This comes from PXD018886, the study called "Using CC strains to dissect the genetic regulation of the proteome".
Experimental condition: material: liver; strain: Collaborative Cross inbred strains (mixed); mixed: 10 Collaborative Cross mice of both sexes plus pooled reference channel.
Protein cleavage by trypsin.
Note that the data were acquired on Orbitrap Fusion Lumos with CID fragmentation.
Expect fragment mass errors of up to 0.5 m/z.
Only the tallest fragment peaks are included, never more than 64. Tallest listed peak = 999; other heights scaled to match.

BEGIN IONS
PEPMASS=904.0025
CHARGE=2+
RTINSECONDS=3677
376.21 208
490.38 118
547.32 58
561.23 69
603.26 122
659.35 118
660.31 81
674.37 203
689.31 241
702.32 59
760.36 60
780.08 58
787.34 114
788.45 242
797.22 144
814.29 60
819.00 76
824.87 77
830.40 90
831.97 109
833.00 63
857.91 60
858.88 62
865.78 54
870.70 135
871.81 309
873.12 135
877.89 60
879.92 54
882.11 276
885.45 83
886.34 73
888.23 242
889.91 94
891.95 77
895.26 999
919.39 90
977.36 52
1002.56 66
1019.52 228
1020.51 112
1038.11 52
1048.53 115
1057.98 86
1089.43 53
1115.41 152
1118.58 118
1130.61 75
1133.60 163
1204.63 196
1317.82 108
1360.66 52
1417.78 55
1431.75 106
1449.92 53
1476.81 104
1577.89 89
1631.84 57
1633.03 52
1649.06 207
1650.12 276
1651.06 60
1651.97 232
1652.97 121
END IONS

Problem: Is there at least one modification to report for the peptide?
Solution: Yes, it is modified: a TMT 6/10/11-plex tag on the N-terminus, carbamidomethylation on C1 and a TMT 6/10/11-plex tag on K12.

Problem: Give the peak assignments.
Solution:
y1 +K[+229.1629] 376.21
y2 +N 490.38
y3 +L 603.26
y4 +A 674.37
y5 +L 787.34
y7 +MT 1019.52
y8 +V 1118.58
y10 +NQ 1360.66
y11 +G 1417.78
b3 +[+229.1629]-C[+57.0215]GN 561.23
b4 +Q 689.31
b5 +V 788.45
b6 +M 919.39
b8 +TL 1133.60
b9 +A 1204.63
b10 +L 1317.82
b11 +N 1431.75
b8-H2O 1115.41
a5 760.36
p-H2O++ 895.26

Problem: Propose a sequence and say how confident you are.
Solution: [+229.1629]-C[+57.0215]GNQVMTLALNK[+229.1629] (confidence 0.99)